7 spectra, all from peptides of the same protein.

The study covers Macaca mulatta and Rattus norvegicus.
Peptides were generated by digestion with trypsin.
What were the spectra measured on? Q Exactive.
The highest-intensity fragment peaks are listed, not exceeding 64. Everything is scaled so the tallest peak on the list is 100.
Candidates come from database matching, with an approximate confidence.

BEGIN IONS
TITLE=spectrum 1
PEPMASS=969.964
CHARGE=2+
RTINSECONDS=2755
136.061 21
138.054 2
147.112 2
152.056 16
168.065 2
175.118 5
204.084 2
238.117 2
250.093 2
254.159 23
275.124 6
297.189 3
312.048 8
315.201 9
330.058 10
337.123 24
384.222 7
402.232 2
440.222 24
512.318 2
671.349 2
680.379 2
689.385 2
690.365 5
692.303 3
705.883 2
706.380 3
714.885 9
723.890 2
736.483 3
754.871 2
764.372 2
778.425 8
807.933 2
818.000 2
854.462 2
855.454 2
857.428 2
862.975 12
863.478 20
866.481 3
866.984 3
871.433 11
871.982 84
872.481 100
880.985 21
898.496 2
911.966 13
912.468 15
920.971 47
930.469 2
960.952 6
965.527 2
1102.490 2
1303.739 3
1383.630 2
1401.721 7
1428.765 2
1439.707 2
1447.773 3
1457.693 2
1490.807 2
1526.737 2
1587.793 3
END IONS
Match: RPADIRS[+79.9663]PEQVKS[+79.9663]PAK
Confidence: firm
Interpreted peaks:
mz,ion
147.112,y1
254.159,b2
297.189,y3-H2O
315.201,y3
384.222,y4-H3PO4
440.222,b4
512.318,y5-H3PO4
680.379,b12-H3PO4²⁺
778.425,b7-H3PO4
920.971,precursor-H3PO4²⁺
960.952,precursor-H2O²⁺
965.527,y9-H3PO4
1102.490,b9
1401.721,y12-H3PO4
1439.707,b12-H2O
1526.737,b13-H3PO4
1587.793,y14-H3PO4

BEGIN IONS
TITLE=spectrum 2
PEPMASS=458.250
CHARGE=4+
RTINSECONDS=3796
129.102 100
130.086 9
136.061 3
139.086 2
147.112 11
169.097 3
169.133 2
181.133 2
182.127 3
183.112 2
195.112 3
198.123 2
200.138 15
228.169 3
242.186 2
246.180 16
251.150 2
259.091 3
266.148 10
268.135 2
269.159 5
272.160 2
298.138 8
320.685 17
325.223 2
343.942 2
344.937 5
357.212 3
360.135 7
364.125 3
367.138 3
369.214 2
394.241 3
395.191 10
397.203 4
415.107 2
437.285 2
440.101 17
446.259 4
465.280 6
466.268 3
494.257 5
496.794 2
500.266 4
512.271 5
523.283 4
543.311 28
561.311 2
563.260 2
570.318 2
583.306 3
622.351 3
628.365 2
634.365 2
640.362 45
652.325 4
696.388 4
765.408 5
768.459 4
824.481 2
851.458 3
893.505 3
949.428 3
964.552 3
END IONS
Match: AKS[+79.9663]PVKEEIKPPAEVK
Confidence: firm
Interpreted peaks:
mz,ion
129.102,y1-H2O
130.086,y1-NH3
147.112,y1
169.097,int PA
182.127,b2-H2O
183.112,b2-NH3
195.112,int PP
200.138,b2
228.169,y2-H2O
242.186,int IK
246.180,y2
259.091,int EE
266.148,int PPA
269.159,b3-H3PO4
272.160,y5²⁺
298.138,int PAE
320.685,y6²⁺
325.223,int PVK
357.212,y3-H2O
364.125,int S[+79.9663]PV
367.138,b3
394.241,int KPPA
395.191,int PPAE
397.203,int PAEV
446.259,y4
465.280,b5-H3PO4
494.257,int PPAEV
496.794,y9-H2O²⁺
500.266,int KEEI
543.311,y5
561.311,y10-H2O²⁺
563.260,b5
570.318,y10²⁺
583.306,int PVKEE
622.351,y6-H2O
634.365,y11²⁺
640.362,y6
696.388,int PVKEEI
768.459,y7
851.458,b8-H3PO4
949.428,b8
964.552,b9-H3PO4

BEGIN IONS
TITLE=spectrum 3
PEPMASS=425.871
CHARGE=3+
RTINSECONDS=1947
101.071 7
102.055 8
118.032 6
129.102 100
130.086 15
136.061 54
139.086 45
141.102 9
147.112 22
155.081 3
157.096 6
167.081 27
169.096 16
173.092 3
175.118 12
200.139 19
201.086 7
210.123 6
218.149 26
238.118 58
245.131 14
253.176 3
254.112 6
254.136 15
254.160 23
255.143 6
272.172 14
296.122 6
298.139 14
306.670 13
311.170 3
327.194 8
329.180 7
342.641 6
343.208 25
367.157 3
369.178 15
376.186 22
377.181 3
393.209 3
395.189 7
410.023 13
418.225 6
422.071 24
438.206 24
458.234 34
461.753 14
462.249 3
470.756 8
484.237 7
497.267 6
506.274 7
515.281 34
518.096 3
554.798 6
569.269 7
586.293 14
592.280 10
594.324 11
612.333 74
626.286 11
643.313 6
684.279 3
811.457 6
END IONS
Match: S[+79.9663]PAEAKPPAEAK
Confidence: firm
Interpreted peaks:
mz,ion
102.055,imm E
129.102,y1-H2O
130.086,y1-NH3
147.112,y1
167.081,b2-H3PO4
200.139,y2-H2O
218.149,y2
238.118,b3-H3PO4
298.139,int PAE
306.670,y6²⁺
329.180,y3-H2O
367.157,b4-H3PO4
393.209,precursor-H3PO4³⁺
395.189,int PPAE
418.225,y4
461.753,y9-H2O²⁺
462.249,y9-NH3²⁺
470.756,y9²⁺
497.267,y5-H2O
506.274,y10²⁺
515.281,y5
554.798,y11²⁺
594.324,y6-H2O
612.333,y6
811.457,y8

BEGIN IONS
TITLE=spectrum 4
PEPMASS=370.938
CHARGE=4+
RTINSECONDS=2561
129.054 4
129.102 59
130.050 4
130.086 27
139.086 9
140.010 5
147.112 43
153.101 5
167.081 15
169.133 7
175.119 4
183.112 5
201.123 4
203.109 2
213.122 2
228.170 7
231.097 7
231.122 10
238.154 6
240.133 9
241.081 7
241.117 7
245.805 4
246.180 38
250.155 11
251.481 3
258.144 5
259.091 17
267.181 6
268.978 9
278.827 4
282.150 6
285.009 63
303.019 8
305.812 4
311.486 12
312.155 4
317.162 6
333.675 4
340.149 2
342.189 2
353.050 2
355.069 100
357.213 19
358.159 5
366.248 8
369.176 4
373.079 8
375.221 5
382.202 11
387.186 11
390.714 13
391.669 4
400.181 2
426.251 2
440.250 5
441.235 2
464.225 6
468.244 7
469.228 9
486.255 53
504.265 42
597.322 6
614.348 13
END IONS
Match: KEEVKS[+79.9663]PVEEVK
Confidence: firm
Interpreted peaks:
mz,ion
129.102,y1-H2O
130.086,y1-NH3
147.112,y1
228.170,y2-H2O
240.133,b2-H2O
241.117,b2-NH3
246.180,y2
258.144,b2
340.149,int EEV-H2O
342.189,b6-H3PO4²⁺
357.213,y3-H2O
358.159,int EEV
369.176,b3-H2O
375.221,y3
387.186,b3
390.714,b7-H3PO4²⁺
440.250,b8-H3PO4²⁺
468.244,b4-H2O
469.228,b4-NH3
486.255,b4
504.265,y4
597.322,b5-NH3
614.348,b5

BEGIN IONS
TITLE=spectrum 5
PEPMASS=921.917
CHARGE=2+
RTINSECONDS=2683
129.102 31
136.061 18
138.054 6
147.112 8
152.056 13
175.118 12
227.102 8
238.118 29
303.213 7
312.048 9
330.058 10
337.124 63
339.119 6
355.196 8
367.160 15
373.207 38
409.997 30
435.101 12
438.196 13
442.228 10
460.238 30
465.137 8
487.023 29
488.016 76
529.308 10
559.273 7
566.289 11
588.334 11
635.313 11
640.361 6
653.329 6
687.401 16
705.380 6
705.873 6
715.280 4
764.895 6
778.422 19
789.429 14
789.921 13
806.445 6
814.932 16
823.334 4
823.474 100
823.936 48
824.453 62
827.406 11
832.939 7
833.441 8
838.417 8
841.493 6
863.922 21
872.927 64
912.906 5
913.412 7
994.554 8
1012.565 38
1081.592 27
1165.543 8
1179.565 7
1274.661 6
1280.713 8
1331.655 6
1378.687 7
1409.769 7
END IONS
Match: S[+79.9663]PAEAKS[+79.9663]PVEVKSPEK
Confidence: firm
Interpreted peaks:
mz,ion
129.102,y1-H2O
147.112,y1
238.118,b3-H3PO4
355.196,y3-H2O
367.160,b4-H3PO4
373.207,y3
438.196,b5-H3PO4
442.228,y4-H2O
460.238,y4
465.137,b4
566.289,b6-H3PO4
588.334,y5
640.361,int PVEVKS
687.401,y6
705.380,y13-H3PO4²⁺
789.429,y15-H3PO4²⁺
838.417,y15²⁺
872.927,precursor-H3PO4²⁺
912.906,precursor-H2O²⁺
913.412,precursor-H2O²⁺+i
994.554,y9-H2O
1012.565,y9
1081.592,y10-H3PO4
1179.565,y10
1280.713,y12-H3PO4
1378.687,y12
1409.769,y13-H3PO4

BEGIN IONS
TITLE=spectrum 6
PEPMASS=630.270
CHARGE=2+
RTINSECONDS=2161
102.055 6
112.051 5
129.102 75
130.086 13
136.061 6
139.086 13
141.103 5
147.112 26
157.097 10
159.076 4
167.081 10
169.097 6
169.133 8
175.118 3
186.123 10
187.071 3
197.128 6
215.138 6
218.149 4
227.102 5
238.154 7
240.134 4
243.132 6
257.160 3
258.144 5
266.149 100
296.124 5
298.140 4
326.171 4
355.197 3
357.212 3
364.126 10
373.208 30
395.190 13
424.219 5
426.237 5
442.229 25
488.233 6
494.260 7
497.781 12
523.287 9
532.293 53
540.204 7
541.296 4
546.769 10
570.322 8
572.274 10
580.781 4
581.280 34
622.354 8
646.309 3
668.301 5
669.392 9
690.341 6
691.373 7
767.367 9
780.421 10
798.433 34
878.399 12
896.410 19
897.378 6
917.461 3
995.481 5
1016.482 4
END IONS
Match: S[+79.9663]PVEVKS[+79.9663]PEK
Confidence: firm
Interpreted peaks:
mz,ion
102.055,imm E
129.102,y1-H2O
130.086,y1-NH3
147.112,y1
167.081,b2-H3PO4
169.133,int PV-CO
197.128,int PV
227.102,int PE
258.144,y2-H2O
266.149,b3-H3PO4
326.171,int PVE
355.197,y3-H2O
357.212,int EVK
364.126,b3
373.208,y3
395.190,b4-H3PO4
442.229,y4-H3PO4
494.260,b5-H3PO4
497.781,y9-H3PO4²⁺
540.204,y4
546.769,y9²⁺
570.322,y5-H3PO4
581.280,precursor-H3PO4²⁺
622.354,b6-H3PO4
668.301,y5
669.392,y6-H3PO4
767.367,y6
798.433,y7-H3PO4
878.399,y7-H2O
896.410,y7
995.481,y8

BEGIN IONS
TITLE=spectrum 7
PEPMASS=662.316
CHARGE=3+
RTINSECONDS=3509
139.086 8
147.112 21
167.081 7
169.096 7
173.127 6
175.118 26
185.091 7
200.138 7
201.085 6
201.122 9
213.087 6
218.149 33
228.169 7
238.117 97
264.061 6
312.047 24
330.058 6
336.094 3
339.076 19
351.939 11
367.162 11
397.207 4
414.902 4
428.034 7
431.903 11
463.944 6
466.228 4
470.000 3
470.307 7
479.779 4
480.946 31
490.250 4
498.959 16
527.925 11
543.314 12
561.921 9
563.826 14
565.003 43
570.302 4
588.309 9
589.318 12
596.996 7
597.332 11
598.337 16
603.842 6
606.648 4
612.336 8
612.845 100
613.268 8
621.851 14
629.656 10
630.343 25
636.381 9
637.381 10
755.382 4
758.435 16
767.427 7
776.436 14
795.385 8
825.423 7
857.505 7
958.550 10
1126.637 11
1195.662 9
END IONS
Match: S[+79.9663]PAEVKS[+79.9663]PATVKSPVEAK
Confidence: firm
Interpreted peaks:
mz,ion
147.112,y1
167.081,b2-H3PO4
169.096,int PA
185.091,int SP
200.138,y2-H2O
201.085,int AE
201.122,y2-NH3
218.149,y2
228.169,int VK
238.117,b3-H3PO4
336.094,b3
367.162,b4-H3PO4
397.207,int PAEV
466.228,b5-H3PO4
479.779,y9²⁺
543.314,y5
563.826,y11²⁺
598.337,y12-H3PO4²⁺
606.648,y17³⁺
612.336,y6-H2O
629.656,precursor-H3PO4³⁺
630.343,y6
758.435,y7
776.436,y15-H3PO4²⁺
825.423,y15²⁺
857.505,y8
958.550,y9
1126.637,y11
1195.662,y12-H3PO4

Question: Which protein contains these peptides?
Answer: Neurofilament heavy polypeptide (Nefh, P16884, Rattus norvegicus).

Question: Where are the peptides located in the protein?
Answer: SPAEVKSPATVKSPVEAK (642-659), SPAEAKPPAEAK (720-731), SPAEAKSPVEVKSPEK (750-765), SPVEVKSPEK (756-765), AKSPVKEEIKPPAEVK (786-801), RPADIRSPEQVKSPAK (840-855), KEEVKSPVEEVK (875-886).

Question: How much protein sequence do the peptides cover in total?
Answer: The protein has 1072 residues and they cover 90 of them (8%).